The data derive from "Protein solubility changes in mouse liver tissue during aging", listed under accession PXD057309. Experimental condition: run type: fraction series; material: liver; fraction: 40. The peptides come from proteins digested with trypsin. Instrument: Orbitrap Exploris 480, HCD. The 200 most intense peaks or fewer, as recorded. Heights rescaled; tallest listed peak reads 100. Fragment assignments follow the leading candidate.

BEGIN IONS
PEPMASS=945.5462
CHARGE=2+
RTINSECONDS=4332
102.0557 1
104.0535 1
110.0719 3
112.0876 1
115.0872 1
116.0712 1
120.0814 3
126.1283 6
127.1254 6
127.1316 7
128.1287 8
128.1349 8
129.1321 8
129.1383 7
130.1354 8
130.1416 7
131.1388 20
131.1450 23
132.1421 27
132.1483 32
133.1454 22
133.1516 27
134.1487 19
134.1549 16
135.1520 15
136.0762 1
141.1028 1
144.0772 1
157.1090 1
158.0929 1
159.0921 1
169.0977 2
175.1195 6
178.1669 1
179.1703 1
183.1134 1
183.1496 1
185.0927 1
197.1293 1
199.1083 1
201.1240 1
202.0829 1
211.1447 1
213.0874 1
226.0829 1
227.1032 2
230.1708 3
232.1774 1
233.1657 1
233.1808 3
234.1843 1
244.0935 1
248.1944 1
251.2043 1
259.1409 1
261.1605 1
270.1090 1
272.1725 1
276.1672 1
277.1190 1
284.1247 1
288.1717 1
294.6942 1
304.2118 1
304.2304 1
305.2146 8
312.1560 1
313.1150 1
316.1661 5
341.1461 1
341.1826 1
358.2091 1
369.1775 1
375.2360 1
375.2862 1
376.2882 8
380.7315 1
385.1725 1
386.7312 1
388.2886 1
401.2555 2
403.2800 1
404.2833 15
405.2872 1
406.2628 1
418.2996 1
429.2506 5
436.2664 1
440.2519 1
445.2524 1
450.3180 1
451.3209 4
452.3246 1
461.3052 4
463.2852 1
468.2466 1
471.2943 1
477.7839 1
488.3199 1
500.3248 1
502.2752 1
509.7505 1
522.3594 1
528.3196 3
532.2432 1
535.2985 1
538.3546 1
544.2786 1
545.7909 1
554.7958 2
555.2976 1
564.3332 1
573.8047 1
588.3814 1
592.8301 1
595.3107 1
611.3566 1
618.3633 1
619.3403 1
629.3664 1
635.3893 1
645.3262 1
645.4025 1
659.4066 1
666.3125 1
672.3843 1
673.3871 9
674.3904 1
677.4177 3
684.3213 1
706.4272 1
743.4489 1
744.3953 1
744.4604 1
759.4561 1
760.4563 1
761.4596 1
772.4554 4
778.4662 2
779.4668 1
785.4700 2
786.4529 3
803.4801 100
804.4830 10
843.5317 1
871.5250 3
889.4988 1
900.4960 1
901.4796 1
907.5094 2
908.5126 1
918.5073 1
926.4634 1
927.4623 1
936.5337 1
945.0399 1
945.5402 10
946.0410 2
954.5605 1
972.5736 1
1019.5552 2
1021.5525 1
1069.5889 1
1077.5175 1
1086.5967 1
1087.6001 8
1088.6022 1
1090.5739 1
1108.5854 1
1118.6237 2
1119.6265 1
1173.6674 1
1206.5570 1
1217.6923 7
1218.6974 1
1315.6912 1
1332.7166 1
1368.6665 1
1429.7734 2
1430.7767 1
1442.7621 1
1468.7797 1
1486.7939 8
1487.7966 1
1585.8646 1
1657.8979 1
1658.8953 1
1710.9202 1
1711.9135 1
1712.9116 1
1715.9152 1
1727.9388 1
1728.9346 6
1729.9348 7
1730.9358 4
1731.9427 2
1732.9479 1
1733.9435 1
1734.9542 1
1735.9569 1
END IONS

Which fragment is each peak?
y1+: 175.1195
y2+: 276.1672
y3+: 375.2360
y4+: 488.3199
y5+: 635.3893
y6+: 706.4272
y7+: 803.4801
y8+: 918.5073
y9+: 1019.5552
y10+: 1118.6237
y11+: 1217.6923
y12+: 1332.7166
y13+: 1429.7734
y14+: 1486.7939
b1+: 404.2833
b2+: 461.3052
b4+: 673.3871
b5+: 772.4554
b6+: 871.5250
b7+: 972.5736
b8+: 1087.6001
y1-H2O+: 157.1090
y1-NH3+: 158.0929
y2-NH3+: 259.1409
y3-NH3+: 358.2091
y4-NH3+: 471.2943
y5-NH3+: 618.3633
y7-H2O+: 785.4700
y7-NH3+: 786.4529
y8-H2O+: 900.4960
y8-NH3+: 901.4796
y12-NH3+: 1315.6912
y14-H2O+: 1468.7797
b7-H2O+: 954.5605
b8-H2O+: 1069.5889
a1+: 376.2882
a5+: 744.4604
a6+: 843.5317
p-H2O++: 936.5337
p++: 945.5402
int(PA-CO): 141.1028
int(PA): 169.0977
int(VT-H2O): 183.1134
int(PD-CO): 185.0927
int(VT): 201.1240
int(PD): 213.0874
int(FL-CO): 233.1657
int(FL): 261.1605
int(GPD): 270.1090
int(DPA): 284.1247
int(PDV): 312.1560
int(PAF): 316.1661
int(GPDV): 369.1775
int(TDPA): 385.1725
int(PAFL): 429.2506
int(PAFLV): 528.3196
int(PAFLVT): 629.3664
imm. R-NH3: 112.0876
imm. F: 120.0814
whole tag: 305.2146
reporter ion: 126.1283
reporter ion: 127.1254
reporter ion: 127.1316
reporter ion: 128.1287
reporter ion: 128.1349
reporter ion: 129.1321
reporter ion: 129.1383
reporter ion: 130.1354
reporter ion: 130.1416
reporter ion: 131.1388
reporter ion: 131.1450
reporter ion: 132.1421
reporter ion: 132.1483
reporter ion: 133.1454
reporter ion: 133.1516
reporter ion: 134.1487
reporter ion: 134.1549
reporter ion: 135.1520
b1+ isotope: 405.2872
b4+ isotope: 674.3904
y7+ isotope: 804.4830
p++ isotope: 946.0410
b8+ isotope: 1088.6022
y10+ isotope: 1119.6265
y11+ isotope: 1218.6974
y13+ isotope: 1430.7767
y14+ isotope: 1487.7966

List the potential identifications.
(+304.21)-VGPDVVTDPAFLVTR (almost certain, 99%)

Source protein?
U3 small nucleolar ribonucleoprotein protein IMP3 (Imp3, Q921Y2), residues 138 to 152.

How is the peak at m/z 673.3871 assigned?
At m/z 673.3871: b4+, corresponding to the first 4 residues (VGPD), charge 1+.